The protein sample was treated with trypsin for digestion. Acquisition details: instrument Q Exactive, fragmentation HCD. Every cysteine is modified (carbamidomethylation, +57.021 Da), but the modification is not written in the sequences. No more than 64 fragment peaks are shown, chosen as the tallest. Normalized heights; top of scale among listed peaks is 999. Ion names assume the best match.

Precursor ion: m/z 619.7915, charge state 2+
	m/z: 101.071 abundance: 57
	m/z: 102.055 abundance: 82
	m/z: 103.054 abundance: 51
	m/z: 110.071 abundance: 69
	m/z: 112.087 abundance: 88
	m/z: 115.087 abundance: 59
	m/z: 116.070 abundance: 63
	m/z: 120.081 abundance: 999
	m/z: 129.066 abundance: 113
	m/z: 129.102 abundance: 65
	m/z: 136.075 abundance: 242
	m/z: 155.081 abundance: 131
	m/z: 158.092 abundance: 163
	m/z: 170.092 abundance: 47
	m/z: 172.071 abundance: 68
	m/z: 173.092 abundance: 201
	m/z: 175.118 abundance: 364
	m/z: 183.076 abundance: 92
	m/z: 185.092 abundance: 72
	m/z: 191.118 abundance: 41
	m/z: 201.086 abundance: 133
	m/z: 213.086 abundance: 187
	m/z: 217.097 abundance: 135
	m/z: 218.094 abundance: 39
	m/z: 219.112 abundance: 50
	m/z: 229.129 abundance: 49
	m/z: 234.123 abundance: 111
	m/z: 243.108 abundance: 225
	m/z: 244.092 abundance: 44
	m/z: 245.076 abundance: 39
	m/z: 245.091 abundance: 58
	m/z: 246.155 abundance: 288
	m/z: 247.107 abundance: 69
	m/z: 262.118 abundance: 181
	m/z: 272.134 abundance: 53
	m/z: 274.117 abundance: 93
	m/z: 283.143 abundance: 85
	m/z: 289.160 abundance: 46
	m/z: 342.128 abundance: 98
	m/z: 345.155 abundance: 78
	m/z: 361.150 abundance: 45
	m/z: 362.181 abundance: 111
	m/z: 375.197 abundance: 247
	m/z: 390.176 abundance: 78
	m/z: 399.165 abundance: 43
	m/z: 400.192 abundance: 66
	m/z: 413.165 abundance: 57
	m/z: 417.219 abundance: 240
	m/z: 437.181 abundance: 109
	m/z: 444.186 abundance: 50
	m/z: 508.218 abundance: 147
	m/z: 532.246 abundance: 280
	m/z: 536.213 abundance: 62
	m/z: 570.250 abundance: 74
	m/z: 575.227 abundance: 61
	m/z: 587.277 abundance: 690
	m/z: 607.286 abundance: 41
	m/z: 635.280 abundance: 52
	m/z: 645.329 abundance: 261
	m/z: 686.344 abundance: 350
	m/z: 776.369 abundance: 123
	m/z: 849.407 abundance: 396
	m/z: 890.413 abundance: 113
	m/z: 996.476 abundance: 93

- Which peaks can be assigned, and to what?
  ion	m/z
a2	101.07
immonium E	102.06
immonium R-NH3	112.09
immonium F	120.08
b2	129.07
immonium Y	136.08
y1-NH3	158.09
internal GN	172.07
internal EA-CO	173.09
y1	175.12
internal EA-H2O	183.08
internal PD-CO	185.09
internal EA	201.09
internal PD	213.09
y2-NH3	229.13
internal NF-CO	234.12
b3	243.11
internal DE	245.08
y2	246.16
internal NF	262.12
internal PDE	342.13
a4	362.18
y3	375.20
b4	390.18
internal PDEA	413.17
b5-NH3	536.21
y5-NH3	570.25
y5	587.28
b6-NH3	635.28
y6	686.34
y7	849.41
y8	996.48

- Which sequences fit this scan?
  {"AGNFYVPDEAR": "99%"}